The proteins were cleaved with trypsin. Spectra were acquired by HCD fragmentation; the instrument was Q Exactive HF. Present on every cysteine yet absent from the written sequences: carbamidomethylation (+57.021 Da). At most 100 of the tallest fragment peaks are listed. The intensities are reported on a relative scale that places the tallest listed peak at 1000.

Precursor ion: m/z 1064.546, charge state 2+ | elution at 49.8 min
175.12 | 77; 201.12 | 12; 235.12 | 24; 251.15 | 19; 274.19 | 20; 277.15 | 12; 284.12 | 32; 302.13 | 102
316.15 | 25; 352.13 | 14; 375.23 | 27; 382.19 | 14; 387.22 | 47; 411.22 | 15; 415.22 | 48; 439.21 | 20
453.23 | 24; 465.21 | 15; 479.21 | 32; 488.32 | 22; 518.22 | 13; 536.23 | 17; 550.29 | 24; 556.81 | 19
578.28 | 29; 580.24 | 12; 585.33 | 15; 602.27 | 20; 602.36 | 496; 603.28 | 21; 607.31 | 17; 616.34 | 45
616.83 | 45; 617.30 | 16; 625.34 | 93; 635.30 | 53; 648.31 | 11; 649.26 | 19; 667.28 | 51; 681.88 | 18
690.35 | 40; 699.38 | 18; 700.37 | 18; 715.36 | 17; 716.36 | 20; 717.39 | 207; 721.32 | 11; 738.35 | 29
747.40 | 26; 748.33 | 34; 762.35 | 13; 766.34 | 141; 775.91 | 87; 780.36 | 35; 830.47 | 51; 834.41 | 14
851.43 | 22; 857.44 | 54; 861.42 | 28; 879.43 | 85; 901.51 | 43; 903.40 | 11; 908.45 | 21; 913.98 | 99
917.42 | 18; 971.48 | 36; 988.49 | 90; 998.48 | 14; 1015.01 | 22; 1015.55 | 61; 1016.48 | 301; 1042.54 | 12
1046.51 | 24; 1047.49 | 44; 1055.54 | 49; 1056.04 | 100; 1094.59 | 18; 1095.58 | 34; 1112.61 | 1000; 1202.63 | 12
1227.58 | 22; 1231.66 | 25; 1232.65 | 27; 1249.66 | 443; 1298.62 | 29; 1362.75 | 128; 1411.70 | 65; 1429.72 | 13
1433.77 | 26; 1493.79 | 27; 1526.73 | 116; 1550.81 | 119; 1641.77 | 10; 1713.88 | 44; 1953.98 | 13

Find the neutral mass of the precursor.
The expression (m/z − 1.00728) × 2 evaluates to 2127.077 Da.

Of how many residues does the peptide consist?
Peptide length = 19 residues.

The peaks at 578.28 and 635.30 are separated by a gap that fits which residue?
The residue matching the gap of 57.02 is glycine (G), residue mass 57.02.

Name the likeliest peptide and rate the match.
VSDLYGMIHPNALN[+0.9840]NLTVR, 99%

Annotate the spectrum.
175.12 [y1] | 201.12 [internal-TV] | 235.12 [internal-HP] | 251.15 [internal-IH] | 274.19 [y2] | 277.15 [internal-LY] | 284.12 [b3-18] | 302.13 [b3] | 316.15 [internal-SDL] | 352.13 [internal-YGM] | 375.23 [y3] | 382.19 [internal-MIH] | 387.22 [a4] | 415.22 [b4] | 439.21 [internal-GMIH] | 465.21 [internal-LYGM] | 479.21 [internal-SDLY] | 488.32 [y4] | 550.29 [a5] | 556.81 [y10^2] | 578.28 [b5] | 585.33 [y5-17] | 602.36 [y5] | 607.31 [a6] | 617.30 [b6-18] | 625.34 [y11^2] | 635.30 [b6] | 681.88 [y12^2] | 699.38 [y6-18] | 700.37 [y6-17] | 717.39 [y6] | 738.35 [a7] | 747.40 [y13^2] | 748.33 [b7-18] | 766.34 [b7] | 775.91 [y14^2] | 830.47 [y7] | 851.43 [a8] | 857.44 [y15^2] | 861.42 [b8-18] | 879.43 [b8] | 901.51 [y8] | 913.98 [y16^2] | 988.49 [a9] | 998.48 [b9-18] | 1015.01 [y18^2] | 1015.55 [y9] | 1016.48 [b9] | 1055.54 [precursor-18^2] | 1056.04 [precursor-17^2] | 1094.59 [y10-18] | 1095.58 [y10-17] | 1112.61 [y10] | 1227.58 [b11] | 1231.66 [y11-18] | 1232.65 [y11-18 isotope] | 1249.66 [y11] | 1298.62 [b12] | 1362.75 [y12] | 1411.70 [b13] | 1493.79 [y13] | 1526.73 [b14] | 1550.81 [y14] | 1713.88 [y15] | 1953.98 [b18]

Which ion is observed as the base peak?
The m/z 1112.61 peak is y10, meaning the last 10 residues (PNALNNLTVR), charge 1+.